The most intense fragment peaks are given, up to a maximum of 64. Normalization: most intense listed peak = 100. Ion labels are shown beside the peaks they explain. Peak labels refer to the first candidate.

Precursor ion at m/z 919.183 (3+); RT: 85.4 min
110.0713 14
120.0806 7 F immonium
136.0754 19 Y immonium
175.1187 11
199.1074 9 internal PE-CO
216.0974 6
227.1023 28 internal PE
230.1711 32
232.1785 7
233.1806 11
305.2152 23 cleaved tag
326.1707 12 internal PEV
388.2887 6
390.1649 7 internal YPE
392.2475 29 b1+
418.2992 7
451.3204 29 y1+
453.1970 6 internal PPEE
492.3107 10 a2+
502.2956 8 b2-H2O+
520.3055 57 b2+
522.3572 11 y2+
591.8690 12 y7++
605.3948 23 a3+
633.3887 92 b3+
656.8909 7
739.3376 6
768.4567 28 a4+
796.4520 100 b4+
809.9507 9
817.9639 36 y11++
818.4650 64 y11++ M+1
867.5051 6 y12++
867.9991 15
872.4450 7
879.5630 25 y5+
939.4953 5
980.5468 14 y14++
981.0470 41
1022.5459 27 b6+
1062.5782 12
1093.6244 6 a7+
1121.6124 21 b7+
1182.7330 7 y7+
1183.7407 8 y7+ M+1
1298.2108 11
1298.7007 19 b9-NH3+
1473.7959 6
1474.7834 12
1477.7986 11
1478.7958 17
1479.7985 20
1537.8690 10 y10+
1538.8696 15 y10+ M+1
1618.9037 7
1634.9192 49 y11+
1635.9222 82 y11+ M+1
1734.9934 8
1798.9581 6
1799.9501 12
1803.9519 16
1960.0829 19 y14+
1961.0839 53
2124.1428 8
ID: [+304.2071]-SQLYPEVPPEEFRPFLAK[+304.2071]
Estimated confidence: 99%
Lower-ranked matches: none
Monoisotopic mass: 2754.5242 Da
Bonds covered: 11 of 17
Protein: COMM domain-containing protein 1 (COMMD1, Q8N668)
Protein positions: 37-54
Organism: Homo sapiens
Measured neutral mass: 2754.527 Da
Order not fixed by the main ion series: P5-E6, P9-E11, F12-R13, P14-L16

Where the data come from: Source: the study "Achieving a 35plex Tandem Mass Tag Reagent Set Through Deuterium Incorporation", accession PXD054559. Organism(s): Homo sapiens. Recorded for this sample: material: cells. Protease: trypsin. The experiment used HCD for fragmentation.